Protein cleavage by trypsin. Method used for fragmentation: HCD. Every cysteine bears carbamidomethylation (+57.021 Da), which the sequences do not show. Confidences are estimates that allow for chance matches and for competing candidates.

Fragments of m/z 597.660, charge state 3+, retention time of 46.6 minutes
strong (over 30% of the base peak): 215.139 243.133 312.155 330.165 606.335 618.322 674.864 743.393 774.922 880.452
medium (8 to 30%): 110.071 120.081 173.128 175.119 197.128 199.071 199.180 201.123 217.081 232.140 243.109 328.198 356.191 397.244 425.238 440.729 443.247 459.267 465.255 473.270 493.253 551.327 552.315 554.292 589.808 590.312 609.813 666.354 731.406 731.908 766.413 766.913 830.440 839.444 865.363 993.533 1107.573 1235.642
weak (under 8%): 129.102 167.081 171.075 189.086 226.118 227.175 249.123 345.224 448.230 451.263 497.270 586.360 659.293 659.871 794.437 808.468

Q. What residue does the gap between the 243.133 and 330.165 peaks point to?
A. It works out to 87.032, which fits serine (S) (residue mass 87.032).

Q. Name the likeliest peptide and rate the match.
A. IESLIGANLHHFNLGR
Estimated confidence: almost certain, 99%
Alternative assignments: n/a

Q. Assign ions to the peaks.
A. 743.39 y6, 618.32 y11^2, 215.14 a2, 774.92 y14^2, 674.86 y12^2, 606.34 y5, 880.45 y7, 243.13 b2, 312.16 b3-H2O, 330.17 b3, 173.13 int SL-CO, 1235.64 y11, 201.12 int SL, 459.27 y4, 175.12 y1, 440.73 y7^2, 110.07 imm H, 993.53 y8, 217.08 int ES, 1107.57 y9, 609.81 y11-NH3^2, 199.18 int LI-CO, 554.29 y9^2, 839.44 y15^2, 590.31 y10^2 13C, 666.35 y12-NH3^2, 232.14 y2, 120.08 imm F, 766.91 y14-NH3^2 13C, 731.91 y13^2 13C, 766.41 y14-NH3^2, 328.20 y3-NH3, 589.81 y10^2, 731.41 y13^2, 425.24 b4-H2O, 243.11 int GAN, 356.19 int IGAN, 199.07 int ES-H2O, 830.44 y15-H2O^2, 443.25 b4, 189.09 int ES-CO, 227.18 int LI, 497.27 y8^2, 345.22 y3

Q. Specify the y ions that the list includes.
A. y1, y2, y3, y4, y5, y6, y7, y8, y9, y10, y11, y12, y13, y14 and y15.

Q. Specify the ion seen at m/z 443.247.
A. m/z 443.247 represents b4, namely the first 4 residues (IESL), charge 1+.